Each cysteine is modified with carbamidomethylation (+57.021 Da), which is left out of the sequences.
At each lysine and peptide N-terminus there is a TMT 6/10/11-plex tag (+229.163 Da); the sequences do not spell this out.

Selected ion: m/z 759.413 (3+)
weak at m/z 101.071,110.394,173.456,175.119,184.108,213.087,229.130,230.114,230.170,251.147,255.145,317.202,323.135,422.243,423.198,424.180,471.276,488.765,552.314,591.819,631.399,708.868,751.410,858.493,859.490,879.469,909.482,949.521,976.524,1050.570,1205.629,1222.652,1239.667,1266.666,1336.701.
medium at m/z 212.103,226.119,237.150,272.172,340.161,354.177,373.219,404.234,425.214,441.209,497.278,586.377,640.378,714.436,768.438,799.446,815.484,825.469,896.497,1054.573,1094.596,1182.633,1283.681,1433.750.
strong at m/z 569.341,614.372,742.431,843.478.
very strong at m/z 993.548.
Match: SSPIQTPNQTPQQAPVTPR - 0.99
Modifications: only the fixed ones | Chemical formula: C95[13C]4H163N28[15N]O32 | Monoisotopic mass: 2275.2123 Da | Explained intensity: 88% | Protein: Dynein light chain Tctex-type protein 2 (DYNLT2, Q8IZS6) | Taxon: Homo sapiens | Observed mass: 2275.217 Da | Stretches of unproven order: P3-I4, P15-V16
Peak annotations:
mz,ion
101.07,immonium Q
175.12,y1
184.11,internal PN-CO
212.10,internal PN
226.12,internal PQ
230.11,internal QT
230.17,tag ion
255.15,y2-NH3
272.17,y2
317.20,b1
340.16,internal PNQ
354.18,internal PQQ
373.22,y3
404.23,b2
425.21,internal PQQA
441.21,internal QTPN
488.77,y9-NH3 2+
497.28,y9 2+
552.31,y5-NH3
569.34,y5
586.38,a4
614.37,b4
640.38,y6
708.87,y13-NH3 2+
714.44,a5
742.43,b5
751.41,y7-NH3
768.44,y7
815.48,a6
825.47,b6-H2O
843.48,b6
879.47,y8-NH3
896.50,y8
976.52,y9-NH3
993.55,y9
1054.57,b8
1094.60,y10
1182.63,b9
1205.63,y11-NH3
1222.65,y11
1283.68,b10
1336.70,y12
1433.75,y13

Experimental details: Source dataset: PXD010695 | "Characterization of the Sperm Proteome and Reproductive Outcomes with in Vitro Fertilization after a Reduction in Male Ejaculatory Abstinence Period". Source species: Homo sapiens. Recorded for this sample: material: sperm from semen; clinical group: normal. The protein sample was treated with trypsin for digestion. Spectra were acquired by HCD fragmentation; the instrument was Orbitrap Fusion.